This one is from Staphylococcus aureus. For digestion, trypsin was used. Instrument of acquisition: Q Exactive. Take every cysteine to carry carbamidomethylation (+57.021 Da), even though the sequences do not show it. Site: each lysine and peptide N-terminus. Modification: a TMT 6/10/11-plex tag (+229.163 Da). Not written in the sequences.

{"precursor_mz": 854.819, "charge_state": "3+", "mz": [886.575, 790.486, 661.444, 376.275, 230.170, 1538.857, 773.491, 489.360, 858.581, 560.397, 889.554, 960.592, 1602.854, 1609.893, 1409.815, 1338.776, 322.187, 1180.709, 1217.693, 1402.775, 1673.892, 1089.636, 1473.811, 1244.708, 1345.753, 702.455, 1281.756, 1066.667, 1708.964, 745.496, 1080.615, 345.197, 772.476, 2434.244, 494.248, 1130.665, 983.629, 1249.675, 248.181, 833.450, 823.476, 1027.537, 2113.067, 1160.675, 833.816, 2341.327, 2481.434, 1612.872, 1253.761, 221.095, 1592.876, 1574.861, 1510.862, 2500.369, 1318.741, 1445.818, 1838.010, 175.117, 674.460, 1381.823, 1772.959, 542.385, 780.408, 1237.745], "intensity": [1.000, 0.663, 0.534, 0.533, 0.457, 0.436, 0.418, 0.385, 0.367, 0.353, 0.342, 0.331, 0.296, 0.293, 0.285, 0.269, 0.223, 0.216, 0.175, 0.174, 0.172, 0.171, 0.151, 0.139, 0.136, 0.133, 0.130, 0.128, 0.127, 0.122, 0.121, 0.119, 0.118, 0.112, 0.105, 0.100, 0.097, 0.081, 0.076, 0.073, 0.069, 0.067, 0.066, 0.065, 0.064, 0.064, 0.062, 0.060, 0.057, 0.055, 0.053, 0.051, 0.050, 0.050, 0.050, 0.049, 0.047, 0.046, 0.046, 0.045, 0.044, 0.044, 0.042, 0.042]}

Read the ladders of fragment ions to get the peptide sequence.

Precursor m/z 854.819 at 3+ works out to 2561.435 Da neutral mass.

Reading the y ions from the C-terminus, with water plus a proton (19.018) as the start:
y1 376.275: +357.257 = K(+229.16)
y2 489.360: +113.085 = L/I
y3 560.397: +71.037 = A
y4 661.444: +101.047 = T
y5 790.486: +129.042 = E
y6 889.554: +99.068 = V
y7 960.592: +71.038 = A
y8 1089.636: +129.044 = E
y9 1160.675: +71.039 = A
y10 1217.693: +57.018 = G
y11 1318.741: +101.048 = T
The last y ion falls 1243.70 short of MH+, which corresponds to an unassigned stretch

Reading from the N-terminal end, the b series starts at a proton (1.007):
b1 345.197: +344.190 = D with the terminal +229.16
b2 702.455: +357.258 = K(+229.16)
b3 773.491: +71.036 = A
b4 886.575: +113.084 = L/I
b5 983.629: +97.054 = P
b6 1130.665: +147.036 = M(+15.99)
b7 1244.708: +114.043 = N
b8 1345.753: +101.045 = T
b9 1402.775: +57.022 = G
b10 1473.811: +71.036 = A
b11 1602.854: +129.043 = E
b12 1673.892: +71.038 = A
b13 1772.959: +99.067 = V

We match the spectrum to DKALPM[Oxidation]NTGAEAVETALK, calculated mass 2561.434 Da. These steps cannot tell L from I.

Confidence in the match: 99%
Assigned peaks: [(886.575, "b4"), (790.486, "y5"), (661.444, "y4"), (376.275, "y1"), (230.170, "cleaved tag"), (1538.857, "b11-CH4SO"), (773.491, "b3"), (489.360, "y2"), (858.581, "a4"), (560.397, "y3"), (889.554, "y6"), (960.592, "y7"), (1602.854, "b11"), (1609.893, "b12-CH4SO"), (1409.815, "b10-CH4SO"), (1338.776, "b9-CH4SO"), (1180.709, "b7-CH4SO"), (1217.693, "y10"), (1402.775, "b9"), (1673.892, "b12"), (1089.636, "y8"), (1473.811, "b10"), (1244.708, "b7"), (1345.753, "b8"), (702.455, "b2"), (1281.756, "b8-CH4SO"), (1066.667, "b6-CH4SO"), (1708.964, "b13-CH4SO"), (745.496, "a3"), (345.197, "b1"), (772.476, "y5-H2O"), (1130.665, "b6"), (983.629, "b5"), (1160.675, "y9"), (1612.872, "y14-CH4SO"), (1574.861, "a11"), (1318.741, "y11"), (1445.818, "a10"), (1838.010, "b14-CH4SO"), (674.460, "a2"), (1772.959, "b13"), (542.385, "y3-H2O")]